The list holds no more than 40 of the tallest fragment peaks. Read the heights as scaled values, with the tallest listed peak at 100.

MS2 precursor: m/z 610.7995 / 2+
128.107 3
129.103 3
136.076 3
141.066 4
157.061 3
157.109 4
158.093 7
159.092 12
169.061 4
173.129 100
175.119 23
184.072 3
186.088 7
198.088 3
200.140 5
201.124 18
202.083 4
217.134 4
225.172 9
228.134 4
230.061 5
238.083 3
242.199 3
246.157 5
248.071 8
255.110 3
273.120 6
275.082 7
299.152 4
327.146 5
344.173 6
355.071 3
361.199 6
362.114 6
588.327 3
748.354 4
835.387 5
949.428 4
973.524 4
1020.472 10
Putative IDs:
1) SIANSC[Carbamidomethyl]NIWR (confident)
Chemical formula: C51H81N17O16S
Backbone bonds with an ion: 7 of 9
Species: Mytilus galloprovincialis
Observed mass: 1219.584 Da
Order not shown by the fragments: S1-I2, N7-I8
Ions assigned:
128.107 3 n/a
129.103 3 n/a
136.076 3 n/a
141.066 4 n/a
157.061 3 n/a
157.109 4 y1-H2O
158.093 7 y1-NH3
159.092 12 immonium W
169.061 4 n/a
173.129 100 a2
175.119 23 y1
184.072 3 NS-H2O internal
186.088 7 AN internal
198.088 3 n/a
200.140 5 NI-CO internal
201.124 18 b2
202.083 4 NS internal
217.134 4 n/a
225.172 9 n/a
228.134 4 NI internal
230.061 5 SC[Carbamidomethyl]-H2O internal
238.083 3 n/a
242.199 3 n/a
246.157 5 n/a
248.071 8 SC[Carbamidomethyl] internal
255.110 3 ANS-H2O internal
273.120 6 ANS internal
275.082 7 C[Carbamidomethyl]N internal
299.152 4 n/a
327.146 5 n/a
344.173 6 y2-NH3
355.071 3 n/a
361.199 6 y2
362.114 6 NSC[Carbamidomethyl] internal
588.327 3 y4
748.354 4 y5
835.387 5 y6
949.428 4 y7
973.524 4 n/a
1020.472 10 y8

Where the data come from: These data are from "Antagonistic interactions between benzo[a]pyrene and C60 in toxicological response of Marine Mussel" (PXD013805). Sample species: Mytilus galloprovincialis. The sample: material: digestive gland. Proteins were subjected to digestion with trypsin. The instrument was LTQ Orbitrap Velos.